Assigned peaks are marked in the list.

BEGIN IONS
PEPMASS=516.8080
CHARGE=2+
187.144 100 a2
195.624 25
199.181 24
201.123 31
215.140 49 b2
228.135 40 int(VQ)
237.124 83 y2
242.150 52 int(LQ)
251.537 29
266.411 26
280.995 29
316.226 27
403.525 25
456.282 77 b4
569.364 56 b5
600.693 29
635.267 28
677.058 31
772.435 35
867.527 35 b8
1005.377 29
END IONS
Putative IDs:
- TLLQIVQAF 99%
Elemental formula: C49H81N11O13
Precursor mass error: -0.1 ppm
Matched intensity: 57%
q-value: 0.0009
Species: Saccharomyces cerevisiae
Precursor neutral mass: 1031.601 Da
Peptide ends: one end was not made by the enzyme

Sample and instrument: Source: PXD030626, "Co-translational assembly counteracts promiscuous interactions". This sample is of Saccharomyces cerevisiae origin. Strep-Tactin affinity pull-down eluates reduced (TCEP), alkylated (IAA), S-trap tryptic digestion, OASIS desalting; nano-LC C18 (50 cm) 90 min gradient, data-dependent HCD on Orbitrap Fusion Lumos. Sample conditions: material: affinity pull-down eluate. Digestion of the proteins employed trypsin. Source instrument: Orbitrap Fusion Lumos. Charge deconvolution was applied to those fragments whose charge was readable.